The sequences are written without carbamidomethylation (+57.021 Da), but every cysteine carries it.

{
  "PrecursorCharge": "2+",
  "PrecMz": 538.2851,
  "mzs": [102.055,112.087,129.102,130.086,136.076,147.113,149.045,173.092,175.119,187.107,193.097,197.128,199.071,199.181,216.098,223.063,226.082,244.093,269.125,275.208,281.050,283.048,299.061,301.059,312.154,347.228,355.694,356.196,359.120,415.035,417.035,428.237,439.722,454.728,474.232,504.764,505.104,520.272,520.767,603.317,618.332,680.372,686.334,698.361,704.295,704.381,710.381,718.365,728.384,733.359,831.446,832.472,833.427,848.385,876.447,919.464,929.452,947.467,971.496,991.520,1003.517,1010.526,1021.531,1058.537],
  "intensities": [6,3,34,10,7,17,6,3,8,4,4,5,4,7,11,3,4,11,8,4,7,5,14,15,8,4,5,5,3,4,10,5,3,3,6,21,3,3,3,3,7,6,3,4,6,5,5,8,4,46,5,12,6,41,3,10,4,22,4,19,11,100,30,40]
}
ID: KNEDIETVK [0.55] / NEDIETVKK [0.35]
Another sequence also explains some of the peaks.
Annotation (best match):
y1-H2O 129.102
y8 947.467
y1 147.113
y1-NH3 130.086
y8++ 474.232
immonium E 102.055
y7 833.427
y6 704.381
y3 347.228
b8 929.452

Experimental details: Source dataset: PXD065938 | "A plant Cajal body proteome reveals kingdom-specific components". Sample origin: Nicotiana benthamiana. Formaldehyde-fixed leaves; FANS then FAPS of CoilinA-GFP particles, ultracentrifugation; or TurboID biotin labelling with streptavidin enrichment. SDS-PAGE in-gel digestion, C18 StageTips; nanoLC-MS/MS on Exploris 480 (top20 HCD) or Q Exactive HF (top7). Sample details: material: leaf nuclear fractions and isolated Cajal bodies; extract: fluorescence-activated sorted nuclei and particles, crosslink reversed; method: label-free, Orbitrap Exploris 480, top20 HCD; pooled peak list. Proteins were cut into peptides with trypsin. The peak lists were processed by MaxQuant, which moves fragments of known charge to their 1+ m/z.